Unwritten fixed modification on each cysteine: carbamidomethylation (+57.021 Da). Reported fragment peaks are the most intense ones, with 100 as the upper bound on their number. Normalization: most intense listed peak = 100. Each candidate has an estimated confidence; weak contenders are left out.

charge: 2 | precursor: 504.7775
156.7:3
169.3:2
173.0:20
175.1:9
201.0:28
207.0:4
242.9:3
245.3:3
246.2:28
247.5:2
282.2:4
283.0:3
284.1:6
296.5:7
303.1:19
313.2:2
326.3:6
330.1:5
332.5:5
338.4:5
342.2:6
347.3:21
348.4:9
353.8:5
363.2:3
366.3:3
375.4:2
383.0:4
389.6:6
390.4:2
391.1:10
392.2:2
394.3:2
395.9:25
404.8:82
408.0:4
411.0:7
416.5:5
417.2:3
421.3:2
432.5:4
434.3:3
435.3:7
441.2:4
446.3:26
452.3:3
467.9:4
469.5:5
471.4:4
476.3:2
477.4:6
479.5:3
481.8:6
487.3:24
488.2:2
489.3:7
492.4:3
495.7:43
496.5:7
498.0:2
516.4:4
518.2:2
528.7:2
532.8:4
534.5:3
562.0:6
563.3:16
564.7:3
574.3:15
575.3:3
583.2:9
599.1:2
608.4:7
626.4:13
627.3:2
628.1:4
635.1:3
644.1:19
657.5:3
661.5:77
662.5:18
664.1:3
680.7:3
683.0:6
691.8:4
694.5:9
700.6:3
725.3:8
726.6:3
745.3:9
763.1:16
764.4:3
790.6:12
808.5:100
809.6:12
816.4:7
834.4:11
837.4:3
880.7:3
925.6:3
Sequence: SLFSQVTAR, probability 99%
Mods: none
Formula: C44H73N13O14
Calculated monoisotopic mass: 1007.5400 Da
Bonds covered: 7 of 8
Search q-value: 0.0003
Protein match: Os03g0822200 protein (OSJNBb0081B07.22, B9F711)
Position in protein: 248-256
Taxon: Oryza sativa
Observed mass: 1007.540 Da
What each peak is: y(1) = 175.1 | y(2) = 246.2 | y(3) = 347.3 | y(7)-H2O 2+ = 395.9 | y(7) 2+ = 404.8 | b(4) = 435.3 | y(4) = 446.3 | parent-H2O 2+ = 495.7 | b(5) = 563.3 | y(5) = 574.3 | y(5) iso1 = 575.3 | y(6) = 661.5 | y(6) iso1 = 662.5 | b(7)-H2O = 745.3 | y(7) = 808.5 | y(7) iso1 = 809.6 | b(8)-H2O = 816.4 | b(8) = 834.4

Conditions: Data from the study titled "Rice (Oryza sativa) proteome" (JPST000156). Sampled organism(s): Oryza sativa. Sample conditions: material: undifferentiated cultured cells; extract: tryptic digest. Peptides were produced with trypsin as the protease. These spectra were measured on LTQ Orbitrap. Fragment tolerance: 0.5 m/z.